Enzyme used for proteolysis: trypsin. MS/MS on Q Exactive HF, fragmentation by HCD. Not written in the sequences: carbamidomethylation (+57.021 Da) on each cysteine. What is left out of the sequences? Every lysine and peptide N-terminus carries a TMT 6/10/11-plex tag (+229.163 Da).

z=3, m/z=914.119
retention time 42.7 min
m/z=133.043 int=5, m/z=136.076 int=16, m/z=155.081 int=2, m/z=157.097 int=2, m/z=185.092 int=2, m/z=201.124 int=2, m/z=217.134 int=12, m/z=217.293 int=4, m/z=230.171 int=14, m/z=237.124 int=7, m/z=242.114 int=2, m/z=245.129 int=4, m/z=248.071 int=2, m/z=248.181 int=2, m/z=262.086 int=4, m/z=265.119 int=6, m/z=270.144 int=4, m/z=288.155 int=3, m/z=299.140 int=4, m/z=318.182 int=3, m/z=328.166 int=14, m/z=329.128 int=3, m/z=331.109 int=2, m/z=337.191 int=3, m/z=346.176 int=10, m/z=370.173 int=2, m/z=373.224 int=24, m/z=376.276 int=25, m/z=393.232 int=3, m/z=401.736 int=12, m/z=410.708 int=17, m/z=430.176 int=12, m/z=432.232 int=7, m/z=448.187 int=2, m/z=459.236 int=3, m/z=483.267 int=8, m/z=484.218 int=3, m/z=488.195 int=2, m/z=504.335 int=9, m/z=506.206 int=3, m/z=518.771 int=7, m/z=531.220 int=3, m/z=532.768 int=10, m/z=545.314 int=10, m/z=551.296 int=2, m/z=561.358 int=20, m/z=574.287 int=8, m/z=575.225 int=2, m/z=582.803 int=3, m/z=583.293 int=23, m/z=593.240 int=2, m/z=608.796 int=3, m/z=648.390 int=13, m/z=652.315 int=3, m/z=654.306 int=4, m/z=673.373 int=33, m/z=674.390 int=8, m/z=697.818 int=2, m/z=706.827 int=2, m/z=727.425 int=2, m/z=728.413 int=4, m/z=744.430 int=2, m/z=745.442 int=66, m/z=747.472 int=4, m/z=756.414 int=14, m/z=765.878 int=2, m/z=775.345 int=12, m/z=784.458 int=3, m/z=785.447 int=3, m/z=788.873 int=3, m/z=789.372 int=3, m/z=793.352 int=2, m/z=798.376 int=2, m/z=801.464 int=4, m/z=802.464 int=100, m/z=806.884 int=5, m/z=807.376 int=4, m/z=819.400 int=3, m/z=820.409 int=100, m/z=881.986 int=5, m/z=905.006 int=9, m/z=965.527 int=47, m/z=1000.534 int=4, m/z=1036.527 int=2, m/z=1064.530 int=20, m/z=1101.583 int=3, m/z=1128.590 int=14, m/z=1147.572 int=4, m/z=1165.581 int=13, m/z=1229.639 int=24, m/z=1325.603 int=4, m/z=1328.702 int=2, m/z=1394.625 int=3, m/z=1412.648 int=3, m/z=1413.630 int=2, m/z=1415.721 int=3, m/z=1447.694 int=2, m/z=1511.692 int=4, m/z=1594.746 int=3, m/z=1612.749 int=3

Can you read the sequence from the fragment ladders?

Precursor (3+) at m/z 914.119: neutral mass 2739.335 Da.

y ions read from the C-terminal end; the starting point is water plus a proton (19.018):
y1 376.276: +357.258 = K(+229.16)
y2 504.335: +128.059 = Q
y3 561.358: +57.023 = G
y4 648.390: +87.032 = S
y5 745.442: +97.052 = P
y6 802.464: +57.022 = G
y7 965.527: +163.063 = Y
y8 1128.590: +163.063 = Y
y9 1229.639: +101.049 = T
y10 1328.702: +99.063 = V
Gap between the last y ion and the whole peptide (MH+): 1411.64 = residues not identified by this step

b ions: N-terminus first, starting mass one proton (1.007):
b2 432.232: +431.225 = a gap that fits A + M, or D + S, after taking off the terminal +229.16 (order open)
b3 545.314: +113.082 = L/I
b4 673.373: +128.059 = Q
b5 820.409: +147.036 = M(+15.99)
b7 1064.530: +244.121 = a gap that fits F + P, or L/I + M (order open)
b8 1165.581: +101.051 = T
b9 1325.603: +160.022 = C(+57.02)
b10 1412.648: +87.045 = S
b12 1612.749: +200.101 = a gap that fits L/I + S, or T + V (order open)

That gives <431.225>LQM(ox)<244.121>TCSVTYYGPSGQK; these steps do not settle the rest. L stands for leucine or isoleucine, which have the same mass.

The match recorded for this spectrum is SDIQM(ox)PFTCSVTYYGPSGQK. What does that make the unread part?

431.225 = (tmt)-SD (calculated 431.222)
244.121 = PF (calculated 244.121)
Total: 2739.329 Da calculated, 2739.335 Da from the precursor.

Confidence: 0.99
Identified fragments:
376.276: y1
504.335: y2
561.358: y3
648.390: y4
745.442: y5
373.224: y5^2+
802.464: y6
401.736: y6^2+
965.527: y7
483.267: y7^2+
1128.590: y8
1229.639: y9
1328.702: y10
432.232: b2
545.314: b3
673.373: b4
820.409: b5
1064.530: b7
1165.581: b8
1325.603: b9
1412.648: b10
1612.749: b12
727.425: y5-18
728.413: y5-17
784.458: y6-18
756.414: b5-64
1000.534: b7-64
1101.583: b8-64
1147.572: b8-18
1394.625: b10-18
1594.746: b12-18
155.081: int. GP
157.097: int. PS-28
185.092: int. PS
201.124: int. VT
217.134: int. PF-28
237.124: int. TY-28
242.114: int. GPS
245.129: int. PF
248.071: int. CS
262.086: int. TC
265.119: int. TY
270.144: int. SVT-18
288.155: int. SVT
328.166: int. PFT-18
346.176: int. PFT
370.173: int. PSGQ
448.187: int. TCSV
506.206: int. PFTC
593.240: int. PFTCS
133.043: Imm-C(cam)
136.076: Imm-Y
230.171: tag ion